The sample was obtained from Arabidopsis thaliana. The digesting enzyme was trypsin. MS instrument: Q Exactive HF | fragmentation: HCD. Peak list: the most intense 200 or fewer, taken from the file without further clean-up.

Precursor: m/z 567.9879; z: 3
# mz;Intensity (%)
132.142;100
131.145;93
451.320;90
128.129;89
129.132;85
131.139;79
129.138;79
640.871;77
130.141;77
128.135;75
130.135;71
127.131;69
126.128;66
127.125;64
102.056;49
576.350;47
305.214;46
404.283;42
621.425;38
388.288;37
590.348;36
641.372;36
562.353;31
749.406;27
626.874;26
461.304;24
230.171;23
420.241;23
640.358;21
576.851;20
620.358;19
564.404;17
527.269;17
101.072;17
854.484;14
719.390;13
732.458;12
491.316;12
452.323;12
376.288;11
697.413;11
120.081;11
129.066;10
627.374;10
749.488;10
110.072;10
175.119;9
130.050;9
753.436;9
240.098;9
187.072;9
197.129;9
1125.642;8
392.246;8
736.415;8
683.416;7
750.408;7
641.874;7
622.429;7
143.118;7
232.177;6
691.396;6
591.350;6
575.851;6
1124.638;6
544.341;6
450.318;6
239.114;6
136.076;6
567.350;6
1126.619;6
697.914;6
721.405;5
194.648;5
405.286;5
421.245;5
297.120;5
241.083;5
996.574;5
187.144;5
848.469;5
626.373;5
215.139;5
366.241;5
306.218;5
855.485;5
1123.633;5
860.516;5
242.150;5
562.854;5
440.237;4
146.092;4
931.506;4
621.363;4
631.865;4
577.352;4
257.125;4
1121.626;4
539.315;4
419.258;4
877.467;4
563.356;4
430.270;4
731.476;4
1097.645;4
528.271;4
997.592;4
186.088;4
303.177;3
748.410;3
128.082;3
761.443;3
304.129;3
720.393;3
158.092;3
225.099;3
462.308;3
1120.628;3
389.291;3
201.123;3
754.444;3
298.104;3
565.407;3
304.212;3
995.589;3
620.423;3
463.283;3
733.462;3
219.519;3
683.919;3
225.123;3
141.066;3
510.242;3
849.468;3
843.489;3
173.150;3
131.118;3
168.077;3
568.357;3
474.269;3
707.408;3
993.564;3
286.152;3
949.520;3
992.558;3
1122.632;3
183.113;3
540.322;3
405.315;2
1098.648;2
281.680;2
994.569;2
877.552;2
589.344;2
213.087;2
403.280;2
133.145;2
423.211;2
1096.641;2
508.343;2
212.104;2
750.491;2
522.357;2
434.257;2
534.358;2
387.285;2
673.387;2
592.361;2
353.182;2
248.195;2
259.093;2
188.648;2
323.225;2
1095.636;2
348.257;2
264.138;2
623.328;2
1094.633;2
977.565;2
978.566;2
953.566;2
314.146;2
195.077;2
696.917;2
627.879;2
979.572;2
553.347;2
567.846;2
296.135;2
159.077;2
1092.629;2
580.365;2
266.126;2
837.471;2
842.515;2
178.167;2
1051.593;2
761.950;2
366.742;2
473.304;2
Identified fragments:
ion	m/z
y1 +R	175.119
y2 +Q	303.177
y3 +H	440.237
y4 +S	527.269
y4(2+)	264.138
y5 +L	640.358
y6 +L	753.436
y7 +T	854.484
b1 +(tmtpro)-S	392.246
b2 +V	491.316
b3 +E	620.358
b4 +E	749.406
b5 +V	848.469
b6 +T	949.520
y1-NH3	158.092
y2-NH3	286.152
y3-NH3	423.211
y4-NH3	510.242
y5-NH3	623.328
y6-NH3	736.415
b2-H2O	473.304
b6-H2O	931.506
a3	592.361
a4	721.405
Imm-Q	101.072
Imm-E	102.056
Imm-H	110.072
cleaved tag	305.214
reporter ion	126.128
reporter ion	127.125
reporter ion	127.131
reporter ion	128.129
reporter ion	128.135
reporter ion	129.132
reporter ion	129.138
reporter ion	130.135
reporter ion	130.141
reporter ion	131.139
reporter ion	131.145
reporter ion	132.142
reporter ion	133.145
cleaved tag 13C	306.218
y4 13C	528.271
b3 13C	621.363
b4 13C	750.408
y6 13C	754.444
b5 13C	849.468
y7 13C	855.485
Suggested sequence: (tmtpro)-SVEEVTLLSHQR
Confidence in the match: 0.99
Runners-up: none close
Calculated mass: 1700.9382 Da; Precursor error: +2.2 ppm; Backbone bonds with an ion: 11 of 11; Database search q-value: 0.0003; Observed mass: 1700.942 Da
Another precursor seems to contribute: (tmtpro)-VGEEK(tmtpro)EIQQGLK(tmtpro) (4+), giving y1 451.320, b2 461.304, y2 564.404, b3 590.348, y3 621.425, b4 719.390, y4 749.488